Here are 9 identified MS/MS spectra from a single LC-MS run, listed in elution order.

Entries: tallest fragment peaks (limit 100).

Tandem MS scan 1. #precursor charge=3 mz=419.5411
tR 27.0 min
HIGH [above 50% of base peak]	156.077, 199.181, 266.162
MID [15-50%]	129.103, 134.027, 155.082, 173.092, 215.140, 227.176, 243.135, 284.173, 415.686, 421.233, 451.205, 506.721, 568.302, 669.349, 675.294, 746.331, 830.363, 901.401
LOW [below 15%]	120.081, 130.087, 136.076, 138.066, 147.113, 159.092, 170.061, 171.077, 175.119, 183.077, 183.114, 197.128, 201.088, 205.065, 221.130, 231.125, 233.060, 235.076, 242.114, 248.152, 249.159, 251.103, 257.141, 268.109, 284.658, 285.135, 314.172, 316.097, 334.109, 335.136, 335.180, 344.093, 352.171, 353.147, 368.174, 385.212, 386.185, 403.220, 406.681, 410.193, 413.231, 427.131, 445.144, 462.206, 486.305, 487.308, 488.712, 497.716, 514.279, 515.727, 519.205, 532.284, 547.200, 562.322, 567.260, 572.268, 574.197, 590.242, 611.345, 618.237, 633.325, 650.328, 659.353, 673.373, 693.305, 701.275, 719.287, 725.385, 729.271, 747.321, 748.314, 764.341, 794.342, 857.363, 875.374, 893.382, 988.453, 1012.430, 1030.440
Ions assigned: {"156.077": "y1+ +H", "284.173": "y2+ +K", "421.233": "y3+ +H", "568.302": "y4+ +F", "284.658": "y4++", "669.349": "y5+ +T", "335.180": "y5++", "830.363": "y6+ +C[+58.0055]", "415.686": "y6++", "901.401": "y7+ +A", "451.205": "y7++", "1030.440": "y8+ +E", "515.727": "y8++", "572.268": "y9++ +L", "227.176": "b2+ +LL", "138.066": "y1-H2O+", "266.162": "y2-H2O+", "403.220": "y3-H2O+", "406.681": "y6-H2O++", "1012.430": "y8-H2O+", "506.721": "y8-H2O++", "199.181": "a2+", "173.092": "internal EA-CO", "183.077": "internal EA-H2O", "201.088": "internal EA", "205.065": "internal AC[+58.0055]-CO", "215.140": "internal LE-CO", "233.060": "internal AC[+58.0055]", "243.135": "internal LE", "257.141": "internal FH-CO", "285.135": "internal FH", "314.172": "internal LEA", "316.097": "internal AC[+58.0055]T-H2O", "334.109": "internal AC[+58.0055]T", "368.174": "internal TFH-H2O", "386.185": "internal TFH", "413.231": "internal FHK", "514.279": "internal TFHK", "547.200": "internal C[+58.0055]TFH", "120.081": "Imm-F"}
Call: LLEAC[+58.0055]TFHKH [0.90]

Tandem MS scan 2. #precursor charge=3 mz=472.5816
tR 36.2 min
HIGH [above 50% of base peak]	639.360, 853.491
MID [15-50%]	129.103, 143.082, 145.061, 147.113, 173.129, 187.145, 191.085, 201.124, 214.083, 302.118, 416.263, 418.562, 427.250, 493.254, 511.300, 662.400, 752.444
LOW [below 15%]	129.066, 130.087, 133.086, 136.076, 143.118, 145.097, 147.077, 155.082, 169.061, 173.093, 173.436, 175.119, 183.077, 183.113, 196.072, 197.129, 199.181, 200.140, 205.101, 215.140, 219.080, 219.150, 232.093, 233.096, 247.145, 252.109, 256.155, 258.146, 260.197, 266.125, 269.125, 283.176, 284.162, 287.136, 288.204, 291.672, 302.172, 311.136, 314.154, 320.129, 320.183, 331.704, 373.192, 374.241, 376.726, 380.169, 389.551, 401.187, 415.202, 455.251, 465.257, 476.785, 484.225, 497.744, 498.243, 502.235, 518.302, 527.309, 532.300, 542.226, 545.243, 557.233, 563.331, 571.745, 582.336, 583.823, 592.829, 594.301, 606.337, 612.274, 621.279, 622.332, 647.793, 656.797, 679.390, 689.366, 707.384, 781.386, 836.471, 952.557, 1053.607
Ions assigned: {"147.113": "y1+ +K", "260.197": "y2+ +I", "374.241": "y3+ +N", "511.300": "y4+ +H", "256.155": "y4++", "582.336": "y5+ +A", "291.672": "y5++", "639.360": "y6+ +G", "320.183": "y6++", "752.444": "y7+ +L", "376.726": "y7++", "853.491": "y8+ +T", "427.250": "y8++", "952.557": "y9+ +V", "476.785": "y9++", "1053.607": "y10+ +T", "527.309": "y10++", "592.829": "y11++ +M", "145.061": "b2+ +GS", "232.093": "b3+ +S", "129.103": "y1-H2O+", "130.087": "y1-NH3+", "622.332": "y6-NH3+", "836.471": "y8-NH3+", "518.302": "y10-H2O++", "583.823": "y11-H2O++", "214.083": "b3-H2O+", "545.243": "b6-H2O+", "129.066": "internal GA", "173.129": "internal TV-CO", "183.113": "internal TV-H2O", "187.145": "internal TL-CO", "191.085": "internal SM-CO", "197.129": "internal TL-H2O", "201.124": "internal TV", "205.101": "internal MT-CO", "215.140": "internal TL", "219.080": "internal SM", "233.096": "internal MT", "252.109": "internal HN", "266.125": "internal GAH", "284.162": "internal TVT-H2O", "302.118": "internal SMT-H2O", "302.172": "internal TVT", "320.129": "internal SMT", "380.169": "internal GAHN"}
Call: GSSMTVTLGAHNIK [0.99]
Chemical formula: C59H102N18O20S
Order taken from the database: G1-S2

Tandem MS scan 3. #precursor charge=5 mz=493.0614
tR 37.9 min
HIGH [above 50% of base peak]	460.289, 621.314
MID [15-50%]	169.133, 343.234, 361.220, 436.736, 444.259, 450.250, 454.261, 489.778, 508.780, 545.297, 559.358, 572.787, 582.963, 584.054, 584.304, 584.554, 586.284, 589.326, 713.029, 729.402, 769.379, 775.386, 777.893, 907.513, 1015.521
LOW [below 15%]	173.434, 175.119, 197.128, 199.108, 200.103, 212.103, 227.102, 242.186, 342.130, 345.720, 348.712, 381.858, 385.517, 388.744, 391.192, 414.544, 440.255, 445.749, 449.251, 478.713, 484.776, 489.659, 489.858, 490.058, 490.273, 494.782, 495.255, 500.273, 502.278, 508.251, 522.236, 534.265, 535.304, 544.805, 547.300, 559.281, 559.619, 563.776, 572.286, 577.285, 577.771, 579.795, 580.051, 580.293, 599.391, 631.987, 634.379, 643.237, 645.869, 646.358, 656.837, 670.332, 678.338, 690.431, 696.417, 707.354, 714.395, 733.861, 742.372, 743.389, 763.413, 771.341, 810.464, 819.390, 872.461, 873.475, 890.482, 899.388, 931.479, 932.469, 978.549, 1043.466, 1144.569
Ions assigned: {"175.119": "y1+ +R", "361.220": "y3+ +VS", "460.289": "y4+ +V", "559.358": "y5+ +V", "696.417": "y6+ +H", "348.712": "y6++", "810.464": "y7+ +N", "907.513": "y8+ +P", "454.261": "y8++", "978.549": "y9+ +A", "489.778": "y9++", "589.326": "y11++ +AQ", "645.869": "y12++ +L", "714.395": "y13++ +H", "559.281": "y15+++ +SC[+58.0055]", "582.963": "y16+++ +A", "631.987": "y17+++ +F", "670.332": "y18+++ +D", "713.029": "y19+++ +K", "586.284": "b10++", "391.192": "b10+++", "678.338": "b12++ +LA", "742.372": "b13++ +Q", "495.255": "b13+++", "777.893": "b14++ +A", "890.482": "y8-NH3+", "445.749": "y8-NH3++", "544.805": "y10-H2O++", "545.297": "y10-NH3++", "577.285": "b10-H2O++", "577.771": "b10-NH3++", "733.861": "b13-NH3++", "769.379": "b14-NH3++", "489.659": "precursor-NH3^5", "169.133": "internal PV-CO", "197.128": "internal PV", "200.103": "internal AQ", "212.103": "internal PN", "440.255": "internal PVKD", "490.273": "internal VKDF", "489.858": "precursor-NH3^5 M+1", "490.058": "precursor-NH3^5 M+2", "559.619": "y15+++ M+1"}
Call: KPVKDFASC[+58.0055]HLAQAPNHVVVSR [0.90]
Likely co-fragmented peptide: VHVNPPAEVSTSLK (3+), giving b4+ 450.250, y5+ 535.304, b5+ 547.300, y6+ 634.379, y7+ 763.413

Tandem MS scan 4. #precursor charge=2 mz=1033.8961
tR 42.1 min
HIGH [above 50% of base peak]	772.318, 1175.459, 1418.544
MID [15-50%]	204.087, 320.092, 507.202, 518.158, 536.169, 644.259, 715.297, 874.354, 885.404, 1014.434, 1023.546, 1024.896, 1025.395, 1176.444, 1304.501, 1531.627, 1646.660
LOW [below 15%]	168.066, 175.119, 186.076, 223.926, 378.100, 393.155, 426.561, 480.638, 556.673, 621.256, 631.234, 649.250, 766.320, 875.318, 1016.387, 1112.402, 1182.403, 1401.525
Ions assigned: {"175.119": "y1+ +R", "393.155": "y3+ +C[+58.0055]G", "507.202": "y4+ +N", "644.259": "y5+ +H", "715.297": "y6+ +A", "772.318": "y7+ +G", "885.404": "y8+ +I", "1014.434": "y9+ +E", "1175.459": "y10+ +C[+58.0055]", "1304.501": "y11+ +E", "1418.544": "y12+ +N", "1531.627": "y13+ +I", "766.320": "y13++", "1646.660": "y14+ +D", "874.354": "y15++ +T", "320.092": "b3+ +TGC[+58.0055]", "536.169": "b5+ +TD", "649.250": "b6+ +I", "1182.403": "b10+", "1401.525": "y12-NH3+", "518.158": "b5-H2O+", "631.234": "b6-H2O+", "875.318": "b8-NH3+", "621.256": "a6+", "1024.896": "precursor-H2O++", "1025.395": "precursor-NH3++", "378.100": "internal C[+58.0055]TD", "1176.444": "y10+ M+1"}
Call: TGC[+58.0055]TDINEC[+58.0055]EIGAHNC[+58.0055]GR [0.90]

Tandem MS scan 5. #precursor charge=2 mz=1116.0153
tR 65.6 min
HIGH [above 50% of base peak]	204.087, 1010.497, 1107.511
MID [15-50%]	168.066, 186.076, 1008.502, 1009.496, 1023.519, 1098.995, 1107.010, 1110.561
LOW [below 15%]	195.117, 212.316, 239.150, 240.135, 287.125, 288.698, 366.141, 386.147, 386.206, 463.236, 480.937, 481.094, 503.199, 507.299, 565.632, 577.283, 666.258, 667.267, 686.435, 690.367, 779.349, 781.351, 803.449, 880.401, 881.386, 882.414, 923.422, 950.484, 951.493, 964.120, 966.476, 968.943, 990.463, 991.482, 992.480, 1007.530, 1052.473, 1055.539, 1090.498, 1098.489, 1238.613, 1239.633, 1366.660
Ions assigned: {"463.236": "y4+", "577.283": "y5+ +N", "690.367": "y6+ +L", "803.449": "y7+ +L", "1023.519": "y9+ +GY", "1110.561": "y10+ +S", "1238.613": "y11+ +Q", "1366.660": "y12+ +Q", "923.422": "y16++", "386.206": "b3+ +QKE", "239.150": "b2-H2O+", "240.135": "b2-NH3+", "968.943": "b17-NH3++", "1107.010": "precursor-H2O++", "1107.511": "precursor-NH3++", "1239.633": "y11+ M+1"}
Call: QKENGC[+58.0055]FQQSGYLLNNAMK [0.90]

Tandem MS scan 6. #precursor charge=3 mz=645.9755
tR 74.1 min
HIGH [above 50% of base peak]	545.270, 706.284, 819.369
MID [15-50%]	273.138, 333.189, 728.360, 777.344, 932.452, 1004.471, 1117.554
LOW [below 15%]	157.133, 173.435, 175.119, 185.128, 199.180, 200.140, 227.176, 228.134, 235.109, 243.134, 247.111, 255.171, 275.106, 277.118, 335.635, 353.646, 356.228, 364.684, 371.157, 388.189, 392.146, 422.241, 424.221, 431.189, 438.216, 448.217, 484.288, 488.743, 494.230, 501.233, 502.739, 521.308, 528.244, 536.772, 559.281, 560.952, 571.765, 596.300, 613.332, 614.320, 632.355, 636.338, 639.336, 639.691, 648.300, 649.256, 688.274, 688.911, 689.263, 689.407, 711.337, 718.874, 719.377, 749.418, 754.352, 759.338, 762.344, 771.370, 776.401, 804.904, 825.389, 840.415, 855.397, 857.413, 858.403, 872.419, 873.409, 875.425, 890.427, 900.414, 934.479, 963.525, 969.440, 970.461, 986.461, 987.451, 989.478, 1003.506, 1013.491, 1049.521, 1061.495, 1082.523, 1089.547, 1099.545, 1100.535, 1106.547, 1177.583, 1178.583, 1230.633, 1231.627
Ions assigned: {"175.119": "y1+ +R", "333.189": "y3+ +GT", "448.217": "y4+ +D", "545.270": "y5+ +P", "273.138": "y5++", "706.284": "y6+ +C[+58.0055]", "353.646": "y6++", "819.369": "y7+ +L", "932.452": "y8+ +L", "1061.495": "y9+ +E", "228.134": "b2+ +NL", "356.228": "b3+ +K", "484.288": "b4+ +Q", "613.332": "b5+ +E", "728.360": "b6+ +D", "364.684": "b6++", "875.425": "b7+ +F", "438.216": "b7++", "1004.471": "b8+ +E", "502.739": "b8++", "1117.554": "b9+ +L", "559.281": "b9++", "1230.633": "b10+ +L", "431.189": "y4-NH3+", "528.244": "y5-NH3+", "688.274": "y6-H2O+", "689.263": "y6-NH3+", "596.300": "b5-NH3+", "711.337": "b6-NH3+", "857.413": "b7-H2O+", "858.403": "b7-NH3+", "986.461": "b8-H2O+", "987.451": "b8-NH3+", "494.230": "b8-NH3++", "1099.545": "b9-H2O+", "1100.535": "b9-NH3+", "200.140": "a2+", "1089.547": "a9+", "199.180": "internal LL-CO", "227.176": "internal LL", "243.134": "internal EL", "247.111": "internal LC[+58.0055]-CO", "275.106": "internal LC[+58.0055]", "277.118": "internal FE", "371.157": "internal PDGT", "388.189": "internal LLC[+58.0055]", "392.146": "internal EDF", "501.233": "internal KQED", "1231.627": "b10+ M+1"}
Call: NLKQEDFELLC[+58.0055]PDGTR [0.90]

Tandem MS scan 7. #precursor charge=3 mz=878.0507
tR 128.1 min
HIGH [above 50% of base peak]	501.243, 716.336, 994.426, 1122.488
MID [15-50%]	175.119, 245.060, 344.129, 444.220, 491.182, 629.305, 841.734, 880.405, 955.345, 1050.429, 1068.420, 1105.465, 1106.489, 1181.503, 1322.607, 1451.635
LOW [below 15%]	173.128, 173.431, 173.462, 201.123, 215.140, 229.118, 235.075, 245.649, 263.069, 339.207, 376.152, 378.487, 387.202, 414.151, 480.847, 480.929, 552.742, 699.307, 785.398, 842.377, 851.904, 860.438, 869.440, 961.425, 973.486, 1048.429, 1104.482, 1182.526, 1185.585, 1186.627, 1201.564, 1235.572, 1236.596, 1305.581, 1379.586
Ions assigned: {"175.119": "y1+ +R", "387.202": "y3+ +PD", "444.220": "y4+ +G", "501.243": "y5+ +G", "629.305": "y6+ +Q", "716.336": "y7+ +S", "994.426": "y9+ +DY", "1122.488": "y10+ +Q", "1235.572": "y11+ +I", "1322.607": "y12+ +S", "1451.635": "y13+ +E", "961.425": "y17++", "263.069": "b2+ +C[+58.0055]T", "491.182": "b4+ +VE", "955.345": "b8+", "1068.420": "b9+ +L", "1181.503": "b10+ +L", "699.307": "y7-NH3+", "1104.482": "y10-H2O+", "1105.465": "y10-NH3+", "552.742": "y10-H2O++", "1305.581": "y12-NH3+", "245.060": "b2-H2O+", "344.129": "b3-H2O+", "1050.429": "b9-H2O+", "1379.586": "b12-H2O+", "235.075": "a2+", "173.128": "internal TV-CO", "201.123": "internal TV", "229.118": "internal VE", "1182.526": "b10+ M+1"}
Call: C[+58.0055]TVEYGEDLLESIQDYSQGGPDR [0.90]

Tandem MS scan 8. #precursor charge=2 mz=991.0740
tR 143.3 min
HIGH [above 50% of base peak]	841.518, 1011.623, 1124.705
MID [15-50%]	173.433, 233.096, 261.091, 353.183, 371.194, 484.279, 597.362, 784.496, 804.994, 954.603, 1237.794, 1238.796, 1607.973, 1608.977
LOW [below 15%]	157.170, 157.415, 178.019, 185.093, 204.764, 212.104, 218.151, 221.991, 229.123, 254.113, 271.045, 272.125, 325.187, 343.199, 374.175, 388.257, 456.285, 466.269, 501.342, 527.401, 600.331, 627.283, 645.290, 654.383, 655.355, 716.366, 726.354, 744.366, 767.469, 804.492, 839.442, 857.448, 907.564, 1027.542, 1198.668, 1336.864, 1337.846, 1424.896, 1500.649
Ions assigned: {"218.151": "y2+ +AK", "388.257": "y4+ +GL", "501.342": "y5+ +L", "784.496": "y8+ +PSV", "841.518": "y9+ +G", "954.603": "y10+ +L", "1011.623": "y11+ +G", "1124.705": "y12+ +I", "1237.794": "y13+ +I", "1336.864": "y14+ +V", "1607.973": "y17+ +PSS", "804.492": "y17++", "261.091": "b2+ +C[+58.0055]V", "374.175": "b3+ +L", "645.290": "b6+ +PSS", "744.366": "b7+ +V", "857.448": "b8+ +I", "767.469": "y8-NH3+", "627.283": "b6-H2O+", "726.354": "b7-H2O+", "839.442": "b8-H2O+", "233.096": "a2+", "716.366": "a7+", "185.093": "internal PS", "254.113": "internal PSS-H2O", "272.125": "internal PSS", "325.187": "internal GLGP", "371.194": "internal PSSV", "484.279": "internal PSSVI", "597.362": "internal PSSVII", "804.994": "y17++ M+1", "1238.796": "y13+ M+1", "1337.846": "y14+ M+1", "1608.977": "y17+ M+1"}
Call: C[+58.0055]VLPSSVIIGLGPSVLGLAK [0.90]

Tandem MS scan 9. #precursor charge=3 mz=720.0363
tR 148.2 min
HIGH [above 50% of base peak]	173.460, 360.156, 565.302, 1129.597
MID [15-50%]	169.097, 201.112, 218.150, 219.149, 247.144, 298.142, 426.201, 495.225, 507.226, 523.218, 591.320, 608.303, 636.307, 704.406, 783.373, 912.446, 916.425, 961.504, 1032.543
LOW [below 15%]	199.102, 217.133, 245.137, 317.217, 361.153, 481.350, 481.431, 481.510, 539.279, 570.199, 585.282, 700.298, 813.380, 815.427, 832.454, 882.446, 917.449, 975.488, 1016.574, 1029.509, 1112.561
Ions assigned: {"218.150": "y2+ +AK", "317.217": "y3+ +V", "591.320": "y5+ +C[+58.0055]I", "704.406": "y6+ +L", "832.454": "y7+ +Q", "961.504": "y8+ +E", "1032.543": "y9+ +A", "1129.597": "y10+ +P", "565.302": "y10++", "247.144": "b2+ +FV", "916.425": "b7+", "1029.509": "b8+ +L", "815.427": "y7-NH3+", "1112.561": "y10-NH3+", "219.149": "a2+", "169.097": "internal PA", "298.142": "internal PAE", "360.156": "internal PFD", "426.201": "internal PAEQ", "507.226": "internal FPFD", "523.218": "internal PFDY", "539.279": "internal PAEQL", "636.307": "internal PFDYL", "700.298": "internal PAEQLC[+58.0055]", "361.153": "internal PFD M+1"}
Call: FVFPFDYLPAEQLC[+58.0055]IVAK [0.90]

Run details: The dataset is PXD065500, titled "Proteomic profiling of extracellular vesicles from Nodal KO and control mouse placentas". In terms of species, the sample is from Mus musculus. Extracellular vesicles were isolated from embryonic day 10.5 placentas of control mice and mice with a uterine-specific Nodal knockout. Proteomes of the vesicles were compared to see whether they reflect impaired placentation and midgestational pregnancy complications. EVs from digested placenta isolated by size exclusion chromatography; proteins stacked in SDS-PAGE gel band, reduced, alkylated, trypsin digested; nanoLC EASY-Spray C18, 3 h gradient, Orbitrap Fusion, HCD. Recorded for this sample: material: placental extracellular vesicles; time: embryonic day 10.5; extract: size exclusion chromatography EVs, gel band. Digestion protease: trypsin. MS/MS acquired on Orbitrap Fusion.